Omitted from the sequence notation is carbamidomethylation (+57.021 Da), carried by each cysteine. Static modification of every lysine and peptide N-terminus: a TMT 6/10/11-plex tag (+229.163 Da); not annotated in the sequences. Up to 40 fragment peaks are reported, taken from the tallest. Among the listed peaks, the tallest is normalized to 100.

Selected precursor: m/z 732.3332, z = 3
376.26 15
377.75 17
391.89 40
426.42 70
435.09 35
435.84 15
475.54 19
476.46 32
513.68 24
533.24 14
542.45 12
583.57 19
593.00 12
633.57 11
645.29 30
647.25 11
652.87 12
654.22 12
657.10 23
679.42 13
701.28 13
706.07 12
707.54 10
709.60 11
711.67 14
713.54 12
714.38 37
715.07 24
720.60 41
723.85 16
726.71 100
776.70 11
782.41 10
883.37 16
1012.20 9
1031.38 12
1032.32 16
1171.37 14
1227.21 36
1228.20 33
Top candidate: SQSLHSVGGTEDDSSCGSR
Match confidence: 99%
Could also be: -
Mods: only the fixed ones; Precursor mass error: +0.8 ppm; Bond coverage: 7 of 18; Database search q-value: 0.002; Precursor neutral mass: 2193.978 Da; Residues the ladder does not order: S1-L4, G8-T10, D13-R19
Assigned peaks:
b5 2+	391.89
b6 2+	435.09
b4	645.29
b11 2+	657.10
y14 2+	707.54
b12 2+	714.38
b5	782.41
y8	883.37
y9	1012.20
y12	1227.21
y12 isotope	1228.20

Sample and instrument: Species listed for the study: Homo sapiens and Mus musculus. The study asks how loss or mutation of the proteasome shuttle UBQLN2, linked to familial ALS/FTD, changes the proteome of mouse neural tissue. This dataset is one TMT10-plex of hippocampus from Ubqln2 knockout and wild-type littermate male mice. It was split into 12 high-pH reversed-phase fractions, each analysed by SPS-MS3. Experimental condition: material: hippocampus; tmt channels: Ubqln2 knockout and wild type littermates mixed; method: TMT10-plex SPS-MS3, Orbitrap Fusion; fraction: 7. Peptides were produced with trypsin as the protease. Frag. method: CID. Fragments were measured at unit resolution, so match them within 0.5 m/z.